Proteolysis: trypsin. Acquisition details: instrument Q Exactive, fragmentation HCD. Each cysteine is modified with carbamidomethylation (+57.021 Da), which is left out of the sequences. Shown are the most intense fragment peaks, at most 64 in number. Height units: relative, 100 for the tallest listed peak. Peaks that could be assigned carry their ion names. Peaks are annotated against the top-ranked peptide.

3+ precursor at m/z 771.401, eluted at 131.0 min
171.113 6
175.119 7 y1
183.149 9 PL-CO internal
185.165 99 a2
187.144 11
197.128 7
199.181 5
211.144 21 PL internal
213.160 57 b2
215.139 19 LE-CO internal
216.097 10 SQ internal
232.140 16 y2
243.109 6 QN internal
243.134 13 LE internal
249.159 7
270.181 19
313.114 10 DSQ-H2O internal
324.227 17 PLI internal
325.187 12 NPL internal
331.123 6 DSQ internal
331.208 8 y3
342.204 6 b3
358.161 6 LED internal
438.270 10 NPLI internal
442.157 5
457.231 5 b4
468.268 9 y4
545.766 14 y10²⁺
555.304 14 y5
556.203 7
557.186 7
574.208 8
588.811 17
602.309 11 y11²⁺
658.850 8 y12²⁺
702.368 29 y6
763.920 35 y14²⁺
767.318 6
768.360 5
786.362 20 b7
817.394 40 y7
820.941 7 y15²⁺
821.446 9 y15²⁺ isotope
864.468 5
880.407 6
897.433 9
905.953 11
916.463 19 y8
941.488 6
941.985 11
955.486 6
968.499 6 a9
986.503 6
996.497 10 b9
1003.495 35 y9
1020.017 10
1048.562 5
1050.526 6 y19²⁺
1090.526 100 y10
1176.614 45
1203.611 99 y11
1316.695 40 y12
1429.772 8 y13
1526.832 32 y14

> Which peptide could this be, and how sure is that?
VLEDSQNPLIISSVDFSHVGR, probability 99%